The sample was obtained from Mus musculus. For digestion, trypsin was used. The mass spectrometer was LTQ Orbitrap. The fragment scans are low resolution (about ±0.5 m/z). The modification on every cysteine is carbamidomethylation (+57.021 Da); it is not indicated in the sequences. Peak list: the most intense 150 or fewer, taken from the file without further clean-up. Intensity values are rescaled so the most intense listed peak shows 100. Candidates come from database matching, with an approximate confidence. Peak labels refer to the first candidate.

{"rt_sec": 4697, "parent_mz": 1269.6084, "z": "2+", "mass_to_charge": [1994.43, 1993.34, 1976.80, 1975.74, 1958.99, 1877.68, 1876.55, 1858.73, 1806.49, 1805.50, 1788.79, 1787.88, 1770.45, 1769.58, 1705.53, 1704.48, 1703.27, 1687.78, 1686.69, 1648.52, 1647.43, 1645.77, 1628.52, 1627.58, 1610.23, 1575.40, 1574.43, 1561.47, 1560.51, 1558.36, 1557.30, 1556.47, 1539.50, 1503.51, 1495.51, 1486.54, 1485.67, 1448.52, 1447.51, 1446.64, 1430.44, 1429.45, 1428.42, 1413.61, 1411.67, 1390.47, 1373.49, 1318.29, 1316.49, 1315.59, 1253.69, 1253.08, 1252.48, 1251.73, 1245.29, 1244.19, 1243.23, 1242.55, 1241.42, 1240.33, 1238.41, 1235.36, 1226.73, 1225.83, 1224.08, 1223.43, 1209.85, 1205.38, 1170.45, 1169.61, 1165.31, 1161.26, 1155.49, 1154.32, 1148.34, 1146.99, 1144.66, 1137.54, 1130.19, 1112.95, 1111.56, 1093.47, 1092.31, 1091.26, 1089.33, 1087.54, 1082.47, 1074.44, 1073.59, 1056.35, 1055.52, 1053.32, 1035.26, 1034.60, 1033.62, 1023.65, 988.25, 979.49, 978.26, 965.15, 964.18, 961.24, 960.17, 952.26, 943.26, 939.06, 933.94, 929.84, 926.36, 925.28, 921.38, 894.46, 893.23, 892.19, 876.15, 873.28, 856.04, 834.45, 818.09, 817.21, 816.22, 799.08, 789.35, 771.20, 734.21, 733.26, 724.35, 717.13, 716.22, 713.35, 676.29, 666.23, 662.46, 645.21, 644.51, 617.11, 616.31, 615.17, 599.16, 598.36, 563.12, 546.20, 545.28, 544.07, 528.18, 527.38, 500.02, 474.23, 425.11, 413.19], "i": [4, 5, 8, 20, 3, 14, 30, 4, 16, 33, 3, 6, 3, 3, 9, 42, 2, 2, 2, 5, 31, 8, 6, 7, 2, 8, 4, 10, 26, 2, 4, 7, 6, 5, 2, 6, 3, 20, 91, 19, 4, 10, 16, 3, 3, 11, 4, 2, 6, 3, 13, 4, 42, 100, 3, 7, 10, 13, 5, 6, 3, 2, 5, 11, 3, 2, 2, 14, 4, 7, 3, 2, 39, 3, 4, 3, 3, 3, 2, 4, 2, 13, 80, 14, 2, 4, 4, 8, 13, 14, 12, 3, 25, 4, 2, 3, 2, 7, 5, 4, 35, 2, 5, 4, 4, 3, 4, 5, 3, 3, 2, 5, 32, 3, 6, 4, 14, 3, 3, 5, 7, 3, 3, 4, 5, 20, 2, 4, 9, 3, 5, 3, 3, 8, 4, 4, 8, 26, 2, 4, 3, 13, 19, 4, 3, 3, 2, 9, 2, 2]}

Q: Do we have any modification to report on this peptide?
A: Yes (a heavy SILAC label on K26).

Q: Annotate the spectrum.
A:
1447.51: y(15)
1092.31: y(11)
1704.48: y(18)
964.18: y(9)
1805.50: y(19)
893.23: y(8)
1647.43: y(17)
1876.55: y(20)
1560.51: y(16)
1035.26: y(10)
733.26: y(7) or b(7)
1448.52: y(15) iso1
1975.74: y(21)
1446.64: b(15)
545.28: y(5)
1806.49: y(19) iso1
1428.42: b(15)-H2O
1091.26: b(11)
1877.68: y(20) iso1
1205.38: y(12)
1093.47: y(11) iso1
1390.47: y(14)
1561.47: y(16) iso1
1429.45: b(15)-H2O iso1
474.23: y(4)
716.22: b(7)-NH3 or y(7)-NH3
1705.53: y(18) iso1
645.21: b(6)-NH3
1645.77: b(18)
1627.58: b(18)-H2O
1556.47: b(17)-H2O
816.22: b(8)-H2O
1316.49: b(14)-NH3
876.15: y(8)-NH3
1486.54: b(16)-NH3
1648.52: y(17) iso1
978.26: b(10)
960.17: b(10)-H2O
676.29: y(6)
1503.51: b(16)
1373.49: y(14)-NH3
965.15: y(9) iso1
1858.73: y(20)-H2O
1148.34: b(12)
1574.43: b(17)
873.28: b(9)-H2O
1557.30: b(17)-H2O iso1
563.12: b(5)
1686.69: y(18)-H2O
1687.78: y(18)-H2O iso1

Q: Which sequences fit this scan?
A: QAFTDVATGSLGQGLGAACGMAYTGK[Label:13C(6)]
How sure: 0.99
Alternative assignments: -

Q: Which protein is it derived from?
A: Transketolase (Tkt, P40142), residues 115 to 140.